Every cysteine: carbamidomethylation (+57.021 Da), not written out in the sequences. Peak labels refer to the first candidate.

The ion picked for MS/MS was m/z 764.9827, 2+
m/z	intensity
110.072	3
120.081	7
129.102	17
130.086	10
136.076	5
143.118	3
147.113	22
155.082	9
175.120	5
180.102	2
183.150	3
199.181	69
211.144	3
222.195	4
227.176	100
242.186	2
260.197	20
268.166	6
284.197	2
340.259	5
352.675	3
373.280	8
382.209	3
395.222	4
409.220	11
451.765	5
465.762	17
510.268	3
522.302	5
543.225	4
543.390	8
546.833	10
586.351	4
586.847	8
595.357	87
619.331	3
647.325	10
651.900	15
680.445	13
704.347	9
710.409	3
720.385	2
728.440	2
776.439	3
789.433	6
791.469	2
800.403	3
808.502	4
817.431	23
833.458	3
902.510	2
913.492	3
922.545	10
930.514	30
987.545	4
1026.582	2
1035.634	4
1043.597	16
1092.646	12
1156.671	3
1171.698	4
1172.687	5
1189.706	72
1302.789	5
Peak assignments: 147.113 (y1+ +K) | 260.197 (y2+ +L) | 373.280 (y3+ +I) | 543.390 (y5+ +GI) | 680.445 (y6+ +H) | 808.502 (y7+ +Q) | 922.545 (y8+ +N) | 1035.634 (y9+ +L) | 1092.646 (y10+ +G) | 546.833 (y10++) | 1189.706 (y11+ +P) | 595.357 (y11++) | 1302.789 (y12+ +L) | 651.900 (y12++) | 227.176 (b2+ +LL) | 340.259 (b3+ +L) | 1043.597 (b10+) | 522.302 (b10++) | 1156.671 (b11+ +I) | 129.102 (y1-H2O+) | 130.086 (y1-NH3+) | 242.186 (y2-H2O+) | 791.469 (y7-NH3+) | 1172.687 (y11-NH3+) | 586.847 (y11-NH3++) | 1026.582 (b10-NH3+) | 199.181 (a2+) | 155.082 (int PG) | 183.150 (int LP-CO) | 211.144 (int LP) | 268.166 (int LPG) | 284.197 (int GII) | 382.209 (int PGLN) | 510.268 (int PGLNQ) | 647.325 (int PGLNQH) | 110.072 (Imm-H)
Interpretation: LLLPGLNQHGIILK, probability 99%
Modifications: none | Matched intensity: 77% | Cleavages seen: 12 of 13 | Protein: ADP-ribosylation factor-like protein 6-interacting protein 1 (ARL6IP1, Q15041) | Position in protein: 169-182 | Neutral mass: 1527.951 Da | Order taken from the database: none

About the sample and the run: The biological source of the sample is Homo sapiens. Sample conditions: material: liver tissue; method: LC-MS/MS, Q Exactive HF. These are HCD spectra.